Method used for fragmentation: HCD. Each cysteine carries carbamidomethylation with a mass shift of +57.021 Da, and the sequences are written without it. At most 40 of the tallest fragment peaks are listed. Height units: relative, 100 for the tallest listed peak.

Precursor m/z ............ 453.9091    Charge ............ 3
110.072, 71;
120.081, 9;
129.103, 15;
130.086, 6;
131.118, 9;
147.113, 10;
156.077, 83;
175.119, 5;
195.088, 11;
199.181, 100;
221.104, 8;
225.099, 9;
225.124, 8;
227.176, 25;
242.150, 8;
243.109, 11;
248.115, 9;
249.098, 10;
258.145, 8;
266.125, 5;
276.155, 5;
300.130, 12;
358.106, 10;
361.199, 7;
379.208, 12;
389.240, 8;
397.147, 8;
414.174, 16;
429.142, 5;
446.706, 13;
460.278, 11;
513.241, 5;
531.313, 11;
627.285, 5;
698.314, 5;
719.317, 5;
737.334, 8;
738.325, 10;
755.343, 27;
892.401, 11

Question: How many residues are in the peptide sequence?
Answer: Residues: 13.

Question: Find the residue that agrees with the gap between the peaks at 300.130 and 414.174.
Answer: Peak-to-peak difference 114.044; matches asparagine (N), residue mass 114.043.

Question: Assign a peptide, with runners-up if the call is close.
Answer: LLLQHGANVNGSH
Confidence: 99%

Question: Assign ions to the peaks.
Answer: 199.181 = a2; 156.077 = y1; 110.072 = imm H; 755.343 = y8; 227.176 = b2; 414.174 = y4; 446.706 = y9^2; 379.208 = internal LQH; 300.130 = y3; 243.109 = y2; 892.401 = y9; 195.088 = internal HG; 225.099 = y2-H2O; 242.150 = internal LQ; 737.334 = y8-H2O; 397.147 = y4-NH3; 513.241 = y5; 627.285 = y6; 266.125 = internal QH

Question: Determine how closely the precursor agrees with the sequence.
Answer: By calculation the m/z is 453.9091, which means an error of 0.0 ppm.

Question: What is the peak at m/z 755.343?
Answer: The ion y8 accounts for m/z 755.343: the last 8 residues (GANVNGSH), charge 1+.

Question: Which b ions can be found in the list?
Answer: b2.

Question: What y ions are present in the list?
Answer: y1, y2, y3, y4, y5, y6, y8 and y9.